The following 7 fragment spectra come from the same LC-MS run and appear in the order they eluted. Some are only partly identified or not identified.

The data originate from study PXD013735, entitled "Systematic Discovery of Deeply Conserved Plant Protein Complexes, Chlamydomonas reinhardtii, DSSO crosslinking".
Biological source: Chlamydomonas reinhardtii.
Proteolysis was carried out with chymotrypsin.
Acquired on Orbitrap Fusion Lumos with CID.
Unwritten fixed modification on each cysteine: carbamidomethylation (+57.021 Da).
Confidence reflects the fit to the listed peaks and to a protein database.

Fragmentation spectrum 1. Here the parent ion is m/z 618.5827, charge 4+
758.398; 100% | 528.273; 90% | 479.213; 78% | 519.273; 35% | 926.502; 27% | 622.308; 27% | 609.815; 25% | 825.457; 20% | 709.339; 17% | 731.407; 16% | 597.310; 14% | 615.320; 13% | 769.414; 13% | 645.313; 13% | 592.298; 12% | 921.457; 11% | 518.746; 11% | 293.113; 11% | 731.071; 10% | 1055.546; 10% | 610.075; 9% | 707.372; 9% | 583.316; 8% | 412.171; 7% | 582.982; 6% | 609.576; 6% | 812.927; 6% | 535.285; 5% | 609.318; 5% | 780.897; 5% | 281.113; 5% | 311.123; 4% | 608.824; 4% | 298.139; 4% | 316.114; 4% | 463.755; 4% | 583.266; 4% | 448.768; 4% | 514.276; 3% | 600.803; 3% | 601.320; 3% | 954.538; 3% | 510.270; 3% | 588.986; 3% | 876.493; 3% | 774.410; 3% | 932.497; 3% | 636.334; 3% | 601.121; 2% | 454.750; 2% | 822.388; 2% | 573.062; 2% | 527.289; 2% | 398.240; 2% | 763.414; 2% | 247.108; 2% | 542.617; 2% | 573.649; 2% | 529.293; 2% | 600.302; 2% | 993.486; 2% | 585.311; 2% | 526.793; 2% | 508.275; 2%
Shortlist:
  GVKKAHLM[Oxidation]EVQVNGGTVAQKVDF | 0.60
Ions assigned:
758.398; 100% (n/a) | 528.273; 90% (n/a) | 479.213; 78% (n/a) | 519.273; 35% (n/a) | 926.502; 27% (n/a) | 622.308; 27% (n/a) | 609.815; 25% (n/a) | 825.457; 20% (n/a) | 709.339; 17% (n/a) | 731.407; 16% (b(21)+++ iso1) | 597.310; 14% (n/a) | 615.320; 13% (n/a) | 769.414; 13% (b(22)+++) | 645.313; 13% (n/a) | 592.298; 12% (n/a) | 921.457; 11% (n/a) | 518.746; 11% (n/a) | 293.113; 11% (n/a) | 731.071; 10% (b(21)+++) | 1055.546; 10% (n/a) | 610.075; 9% (n/a) | 707.372; 9% (y(6)) | 583.316; 8% (n/a) | 412.171; 7% (n/a) | 582.982; 6% (n/a) | 609.576; 6% (n/a) | 812.927; 6% (n/a) | 535.285; 5% (n/a) | 609.318; 5% (n/a) | 780.897; 5% (n/a) | 281.113; 5% (y(2)) | 311.123; 4% (n/a) | 608.824; 4% (y(12)-H2O++) | 298.139; 4% (n/a) | 316.114; 4% (n/a) | 463.755; 4% (n/a) | 583.266; 4% (n/a) | 448.768; 4% (n/a) | 514.276; 3% (n/a) | 600.803; 3% (n/a) | 601.320; 3% (n/a) | 954.538; 3% (n/a) | 510.270; 3% (n/a) | 588.986; 3% (b(17)+++) | 876.493; 3% (n/a) | 774.410; 3% (b(15)-NH3++) | 932.497; 3% (n/a) | 636.334; 3% (y(5)) | 601.121; 2% (n/a) | 454.750; 2% (n/a) | 822.388; 2% (n/a) | 573.062; 2% (n/a) | 527.289; 2% (n/a) | 398.240; 2% (n/a) | 763.414; 2% (n/a) | 247.108; 2% (n/a) | 542.617; 2% (n/a) | 573.649; 2% (n/a) | 529.293; 2% (n/a) | 600.302; 2% (n/a) | 993.486; 2% (n/a) | 585.311; 2% (n/a) | 526.793; 2% (n/a) | 508.275; 2% (y(4))

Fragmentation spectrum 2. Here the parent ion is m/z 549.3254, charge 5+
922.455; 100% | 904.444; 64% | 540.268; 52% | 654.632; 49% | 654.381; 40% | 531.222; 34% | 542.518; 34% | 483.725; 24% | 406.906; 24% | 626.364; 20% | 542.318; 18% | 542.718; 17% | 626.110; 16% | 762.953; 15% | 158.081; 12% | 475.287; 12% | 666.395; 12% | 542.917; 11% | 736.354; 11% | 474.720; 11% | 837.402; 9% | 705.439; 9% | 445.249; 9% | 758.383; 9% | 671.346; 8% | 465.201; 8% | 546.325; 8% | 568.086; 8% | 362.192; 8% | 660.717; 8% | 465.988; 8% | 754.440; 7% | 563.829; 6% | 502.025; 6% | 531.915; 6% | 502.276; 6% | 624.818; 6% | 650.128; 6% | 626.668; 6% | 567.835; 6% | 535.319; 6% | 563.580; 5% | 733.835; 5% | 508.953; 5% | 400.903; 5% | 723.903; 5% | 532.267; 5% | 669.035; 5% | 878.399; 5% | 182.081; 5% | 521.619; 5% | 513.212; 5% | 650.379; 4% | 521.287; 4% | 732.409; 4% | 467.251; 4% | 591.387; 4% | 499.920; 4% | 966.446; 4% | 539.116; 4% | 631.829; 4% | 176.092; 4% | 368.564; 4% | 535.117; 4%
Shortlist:
  KLAIAIKKVSELDDDKTKTVASVAKA | 0.80
Ions assigned:
922.455; 100% (n/a) | 904.444; 64% (n/a) | 540.268; 52% (n/a) | 654.632; 49% (n/a) | 654.381; 40% (n/a) | 531.222; 34% (n/a) | 542.518; 34% (n/a) | 483.725; 24% (n/a) | 406.906; 24% (y(12)+++) | 626.364; 20% (n/a) | 542.318; 18% (n/a) | 542.718; 17% (n/a) | 626.110; 16% (n/a) | 762.953; 15% (b(14)++) | 158.081; 12% (n/a) | 475.287; 12% (y(5)) | 666.395; 12% (b(18)+++) | 542.917; 11% (n/a) | 736.354; 11% (n/a) | 474.720; 11% (n/a) | 837.402; 9% (n/a) | 705.439; 9% (b(13)++) | 445.249; 9% (y(13)+++) | 758.383; 9% (n/a) | 671.346; 8% (n/a) | 465.201; 8% (n/a) | 546.325; 8% (y(6)) | 568.086; 8% (n/a) | 362.192; 8% (n/a) | 660.717; 8% (n/a) | 465.988; 8% (n/a) | 754.440; 7% (b(14)-NH3++) | 563.829; 6% (n/a) | 502.025; 6% (n/a) | 531.915; 6% (n/a) | 502.276; 6% (n/a) | 624.818; 6% (n/a) | 650.128; 6% (n/a) | 626.668; 6% (n/a) | 567.835; 6% (n/a) | 535.319; 6% (n/a) | 563.580; 5% (n/a) | 733.835; 5% (n/a) | 508.953; 5% (n/a) | 400.903; 5% (n/a) | 723.903; 5% (n/a) | 532.267; 5% (n/a) | 669.035; 5% (y(19)+++) | 878.399; 5% (n/a) | 182.081; 5% (n/a) | 521.619; 5% (y(15)+++ iso1) | 513.212; 5% (n/a) | 650.379; 4% (n/a) | 521.287; 4% (y(15)+++) | 732.409; 4% (n/a) | 467.251; 4% (n/a) | 591.387; 4% (b(11)++) | 499.920; 4% (n/a) | 966.446; 4% (n/a) | 539.116; 4% (n/a) | 631.829; 4% (n/a) | 176.092; 4% (n/a) | 368.564; 4% (y(11)+++) | 535.117; 4% (n/a)

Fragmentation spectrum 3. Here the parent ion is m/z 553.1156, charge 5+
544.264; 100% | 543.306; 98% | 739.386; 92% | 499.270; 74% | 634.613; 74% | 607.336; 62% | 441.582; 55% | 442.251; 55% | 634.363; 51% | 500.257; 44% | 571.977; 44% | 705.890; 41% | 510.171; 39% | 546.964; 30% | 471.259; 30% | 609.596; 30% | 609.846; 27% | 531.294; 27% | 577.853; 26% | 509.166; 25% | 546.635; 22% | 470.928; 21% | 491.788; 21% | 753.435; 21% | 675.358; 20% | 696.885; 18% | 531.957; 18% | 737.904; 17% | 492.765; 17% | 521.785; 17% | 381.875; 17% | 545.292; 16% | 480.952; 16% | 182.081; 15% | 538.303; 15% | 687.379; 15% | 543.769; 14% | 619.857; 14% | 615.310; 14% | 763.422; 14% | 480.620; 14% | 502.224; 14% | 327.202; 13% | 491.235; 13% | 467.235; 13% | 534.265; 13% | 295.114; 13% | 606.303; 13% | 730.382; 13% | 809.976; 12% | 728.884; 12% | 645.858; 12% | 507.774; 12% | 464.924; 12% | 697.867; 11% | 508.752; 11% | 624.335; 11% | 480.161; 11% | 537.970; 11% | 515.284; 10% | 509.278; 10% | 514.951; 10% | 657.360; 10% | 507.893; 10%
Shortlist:
  NLVIVKKGEQELPGLTDEEKPRIR | 0.90
Specificity: one end was not made by the enzyme
Ions assigned:
544.264; 100% (n/a) | 543.306; 98% (n/a) | 739.386; 92% (n/a) | 499.270; 74% (n/a) | 634.613; 74% (n/a) | 607.336; 62% (n/a) | 441.582; 55% (n/a) | 442.251; 55% (n/a) | 634.363; 51% (n/a) | 500.257; 44% (n/a) | 571.977; 44% (n/a) | 705.890; 41% (y(12)++) | 510.171; 39% (n/a) | 546.964; 30% (n/a) | 471.259; 30% (y(12)+++ iso1) | 609.596; 30% (n/a) | 609.846; 27% (n/a) | 531.294; 27% (n/a) | 577.853; 26% (n/a) | 509.166; 25% (n/a) | 546.635; 22% (n/a) | 470.928; 21% (y(12)+++) | 491.788; 21% (n/a) | 753.435; 21% (b(14)++) | 675.358; 20% (n/a) | 696.885; 18% (y(12)-H2O++) | 531.957; 18% (n/a) | 737.904; 17% (n/a) | 492.765; 17% (n/a) | 521.785; 17% (y(8)++) | 381.875; 17% (y(9)+++) | 545.292; 16% (n/a) | 480.952; 16% (n/a) | 182.081; 15% (n/a) | 538.303; 15% (n/a) | 687.379; 15% (n/a) | 543.769; 14% (n/a) | 619.857; 14% (b(11)++) | 615.310; 14% (n/a) | 763.422; 14% (n/a) | 480.620; 14% (n/a) | 502.224; 14% (n/a) | 327.202; 13% (b(3)) | 491.235; 13% (n/a) | 467.235; 13% (n/a) | 534.265; 13% (n/a) | 295.114; 13% (n/a) | 606.303; 13% (n/a) | 730.382; 13% (n/a) | 809.976; 12% (b(15)++) | 728.884; 12% (n/a) | 645.858; 12% (n/a) | 507.774; 12% (n/a) | 464.924; 12% (n/a) | 697.867; 11% (n/a) | 508.752; 11% (n/a) | 624.335; 11% (n/a) | 480.161; 11% (n/a) | 537.970; 11% (n/a) | 515.284; 10% (n/a) | 509.278; 10% (n/a) | 514.951; 10% (n/a) | 657.360; 10% (y(11)++) | 507.893; 10% (n/a)

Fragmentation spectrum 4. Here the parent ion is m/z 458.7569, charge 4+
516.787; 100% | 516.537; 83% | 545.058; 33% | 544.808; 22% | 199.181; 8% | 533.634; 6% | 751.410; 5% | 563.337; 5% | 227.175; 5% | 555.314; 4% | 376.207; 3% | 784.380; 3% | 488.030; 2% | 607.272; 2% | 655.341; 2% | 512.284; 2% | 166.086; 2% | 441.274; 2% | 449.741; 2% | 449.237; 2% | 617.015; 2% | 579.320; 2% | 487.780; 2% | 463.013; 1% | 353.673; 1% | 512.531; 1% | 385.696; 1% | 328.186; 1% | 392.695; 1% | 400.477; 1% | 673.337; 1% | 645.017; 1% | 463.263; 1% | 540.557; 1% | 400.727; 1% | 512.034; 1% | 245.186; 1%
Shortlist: none found

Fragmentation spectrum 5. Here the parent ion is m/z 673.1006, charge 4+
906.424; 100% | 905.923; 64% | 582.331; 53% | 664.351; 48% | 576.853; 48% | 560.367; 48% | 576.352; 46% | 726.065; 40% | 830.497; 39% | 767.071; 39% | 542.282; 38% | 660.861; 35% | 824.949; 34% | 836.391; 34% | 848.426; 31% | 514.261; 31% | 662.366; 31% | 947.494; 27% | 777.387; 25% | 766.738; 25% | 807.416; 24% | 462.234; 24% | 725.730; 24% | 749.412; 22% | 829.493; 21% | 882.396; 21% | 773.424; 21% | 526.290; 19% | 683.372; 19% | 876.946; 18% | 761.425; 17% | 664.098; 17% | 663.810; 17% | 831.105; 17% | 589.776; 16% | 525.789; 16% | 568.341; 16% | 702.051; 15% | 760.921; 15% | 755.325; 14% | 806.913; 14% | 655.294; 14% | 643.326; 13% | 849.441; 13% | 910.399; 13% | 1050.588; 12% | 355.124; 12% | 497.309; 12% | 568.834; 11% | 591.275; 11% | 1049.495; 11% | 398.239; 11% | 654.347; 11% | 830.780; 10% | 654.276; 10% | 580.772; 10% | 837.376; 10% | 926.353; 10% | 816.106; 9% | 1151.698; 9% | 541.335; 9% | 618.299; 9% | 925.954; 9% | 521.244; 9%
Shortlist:
  EDQAAADRAIQTVNQKEIEGKIVY | 0.90
Ions assigned:
906.424; 100% (n/a) | 905.923; 64% (n/a) | 582.331; 53% (n/a) | 664.351; 48% (n/a) | 576.853; 48% (n/a) | 560.367; 48% (n/a) | 576.352; 46% (n/a) | 726.065; 40% (y(19)+++ iso1) | 830.497; 39% (n/a) | 767.071; 39% (n/a) | 542.282; 38% (n/a) | 660.861; 35% (y(11)++) | 824.949; 34% (y(14)++) | 836.391; 34% (n/a) | 848.426; 31% (n/a) | 514.261; 31% (n/a) | 662.366; 31% (n/a) | 947.494; 27% (n/a) | 777.387; 25% (n/a) | 766.738; 25% (n/a) | 807.416; 24% (n/a) | 462.234; 24% (n/a) | 725.730; 24% (y(19)+++) | 749.412; 22% (y(20)+++) | 829.493; 21% (n/a) | 882.396; 21% (n/a) | 773.424; 21% (n/a) | 526.290; 19% (n/a) | 683.372; 19% (n/a) | 876.946; 18% (n/a) | 761.425; 17% (y(13)++ iso1) | 664.098; 17% (n/a) | 663.810; 17% (n/a) | 831.105; 17% (n/a) | 589.776; 16% (n/a) | 525.789; 16% (n/a) | 568.341; 16% (n/a) | 702.051; 15% (y(18)+++) | 760.921; 15% (y(13)++) | 755.325; 14% (n/a) | 806.913; 14% (n/a) | 655.294; 14% (n/a) | 643.326; 13% (n/a) | 849.441; 13% (n/a) | 910.399; 13% (b(9)-H2O) | 1050.588; 12% (n/a) | 355.124; 12% (b(3)-H2O) | 497.309; 12% (n/a) | 568.834; 11% (n/a) | 591.275; 11% (n/a) | 1049.495; 11% (n/a) | 398.239; 11% (n/a) | 654.347; 11% (n/a) | 830.780; 10% (n/a) | 654.276; 10% (n/a) | 580.772; 10% (n/a) | 837.376; 10% (n/a) | 926.353; 10% (n/a) | 816.106; 9% (n/a) | 1151.698; 9% (n/a) | 541.335; 9% (n/a) | 618.299; 9% (n/a) | 925.954; 9% (b(17)-H2O++) | 521.244; 9% (n/a)

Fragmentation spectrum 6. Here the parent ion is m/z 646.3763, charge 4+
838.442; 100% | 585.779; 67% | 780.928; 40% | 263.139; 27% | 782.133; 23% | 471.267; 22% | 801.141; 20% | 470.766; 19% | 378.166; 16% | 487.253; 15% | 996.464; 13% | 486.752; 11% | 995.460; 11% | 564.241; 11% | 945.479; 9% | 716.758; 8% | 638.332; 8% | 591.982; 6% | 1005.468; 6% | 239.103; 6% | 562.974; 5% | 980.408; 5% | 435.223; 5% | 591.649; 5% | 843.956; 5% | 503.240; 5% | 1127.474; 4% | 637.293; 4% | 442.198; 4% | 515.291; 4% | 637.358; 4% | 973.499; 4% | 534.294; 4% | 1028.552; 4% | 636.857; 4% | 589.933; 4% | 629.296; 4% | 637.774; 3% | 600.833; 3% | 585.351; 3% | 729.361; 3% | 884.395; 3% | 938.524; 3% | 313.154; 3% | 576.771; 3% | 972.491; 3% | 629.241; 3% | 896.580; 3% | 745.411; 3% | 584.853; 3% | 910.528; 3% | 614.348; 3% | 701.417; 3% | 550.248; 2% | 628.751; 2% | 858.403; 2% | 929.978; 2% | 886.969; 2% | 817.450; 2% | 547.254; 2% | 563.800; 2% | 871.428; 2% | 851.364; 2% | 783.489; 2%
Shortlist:
  KIILISDIPNVGKEGEIKTVPVGY | 0.80
Ions assigned:
838.442; 100% (n/a) | 585.779; 67% (n/a) | 780.928; 40% (n/a) | 263.139; 27% (n/a) | 782.133; 23% (b(22)+++) | 471.267; 22% (n/a) | 801.141; 20% (b(23)+++) | 470.766; 19% (n/a) | 378.166; 16% (n/a) | 487.253; 15% (n/a) | 996.464; 13% (n/a) | 486.752; 11% (n/a) | 995.460; 11% (n/a) | 564.241; 11% (n/a) | 945.479; 9% (n/a) | 716.758; 8% (b(20)+++) | 638.332; 8% (n/a) | 591.982; 6% (n/a) | 1005.468; 6% (n/a) | 239.103; 6% (y(2)) | 562.974; 5% (y(16)+++) | 980.408; 5% (n/a) | 435.223; 5% (y(4)) | 591.649; 5% (n/a) | 843.956; 5% (y(16)++) | 503.240; 5% (n/a) | 1127.474; 4% (n/a) | 637.293; 4% (n/a) | 442.198; 4% (n/a) | 515.291; 4% (n/a) | 637.358; 4% (n/a) | 973.499; 4% (n/a) | 534.294; 4% (y(5)) | 1028.552; 4% (n/a) | 636.857; 4% (n/a) | 589.933; 4% (n/a) | 629.296; 4% (n/a) | 637.774; 3% (n/a) | 600.833; 3% (n/a) | 585.351; 3% (n/a) | 729.361; 3% (n/a) | 884.395; 3% (n/a) | 938.524; 3% (n/a) | 313.154; 3% (n/a) | 576.771; 3% (n/a) | 972.491; 3% (n/a) | 629.241; 3% (n/a) | 896.580; 3% (b(8)) | 745.411; 3% (n/a) | 584.853; 3% (n/a) | 910.528; 3% (b(17)++) | 614.348; 3% (y(23)++++) | 701.417; 3% (n/a) | 550.248; 2% (n/a) | 628.751; 2% (n/a) | 858.403; 2% (n/a) | 929.978; 2% (n/a) | 886.969; 2% (n/a) | 817.450; 2% (n/a) | 547.254; 2% (n/a) | 563.800; 2% (n/a) | 871.428; 2% (n/a) | 851.364; 2% (n/a) | 783.489; 2% (b(7))

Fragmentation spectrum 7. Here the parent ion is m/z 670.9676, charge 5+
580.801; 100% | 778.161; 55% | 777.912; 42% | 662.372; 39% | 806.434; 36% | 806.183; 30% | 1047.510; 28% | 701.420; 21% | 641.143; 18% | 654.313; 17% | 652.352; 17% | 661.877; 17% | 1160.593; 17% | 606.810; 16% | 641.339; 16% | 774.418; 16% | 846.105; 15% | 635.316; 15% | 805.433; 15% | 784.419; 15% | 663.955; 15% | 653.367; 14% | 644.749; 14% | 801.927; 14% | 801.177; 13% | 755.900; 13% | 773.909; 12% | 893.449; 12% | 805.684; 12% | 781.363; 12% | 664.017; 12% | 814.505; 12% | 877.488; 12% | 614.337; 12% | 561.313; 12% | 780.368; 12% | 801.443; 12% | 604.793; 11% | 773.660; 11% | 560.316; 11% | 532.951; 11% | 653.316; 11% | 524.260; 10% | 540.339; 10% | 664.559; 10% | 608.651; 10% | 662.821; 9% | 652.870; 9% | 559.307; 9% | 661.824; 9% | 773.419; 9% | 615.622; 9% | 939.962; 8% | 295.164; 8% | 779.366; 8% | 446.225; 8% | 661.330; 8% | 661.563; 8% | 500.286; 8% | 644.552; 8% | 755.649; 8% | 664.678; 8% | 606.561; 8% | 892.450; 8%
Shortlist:
  KLPRFLEDEQPKDPEQTKQDLIEKIAQL as its M+1 isotope | 0.40
  ERAREKERERERRRERERQQALRDI | 0.20
Ions assigned under the best match:
580.801; 100% (n/a) | 778.161; 55% (n/a) | 777.912; 42% (n/a) | 662.372; 39% (n/a) | 806.434; 36% (n/a) | 806.183; 30% (n/a) | 1047.510; 28% (n/a) | 701.420; 21% (y(6)) | 641.143; 18% (n/a) | 654.313; 17% (n/a) | 652.352; 17% (n/a) | 661.877; 17% (n/a) | 1160.593; 17% (n/a) | 606.810; 16% (n/a) | 641.339; 16% (n/a) | 774.418; 16% (n/a) | 846.105; 15% (b(21)+++) | 635.316; 15% (n/a) | 805.433; 15% (n/a) | 784.419; 15% (y(20)+++) | 663.955; 15% (n/a) | 653.367; 14% (n/a) | 644.749; 14% (n/a) | 801.927; 14% (n/a) | 801.177; 13% (n/a) | 755.900; 13% (n/a) | 773.909; 12% (n/a) | 893.449; 12% (n/a) | 805.684; 12% (n/a) | 781.363; 12% (n/a) | 664.017; 12% (n/a) | 814.505; 12% (y(7)) | 877.488; 12% (y(15)++) | 614.337; 12% (n/a) | 561.313; 12% (n/a) | 780.368; 12% (n/a) | 801.443; 12% (n/a) | 604.793; 11% (n/a) | 773.660; 11% (n/a) | 560.316; 11% (n/a) | 532.951; 11% (b(13)+++) | 653.316; 11% (n/a) | 524.260; 10% (n/a) | 540.339; 10% (n/a) | 664.559; 10% (n/a) | 608.651; 10% (n/a) | 662.821; 9% (n/a) | 652.870; 9% (n/a) | 559.307; 9% (n/a) | 661.824; 9% (n/a) | 773.419; 9% (n/a) | 615.622; 9% (n/a) | 939.962; 8% (n/a) | 295.164; 8% (n/a) | 779.366; 8% (n/a) | 446.225; 8% (n/a) | 661.330; 8% (n/a) | 661.563; 8% (n/a) | 500.286; 8% (b(8)++) | 644.552; 8% (n/a) | 755.649; 8% (n/a) | 664.678; 8% (n/a) | 606.561; 8% (n/a) | 892.450; 8% (n/a)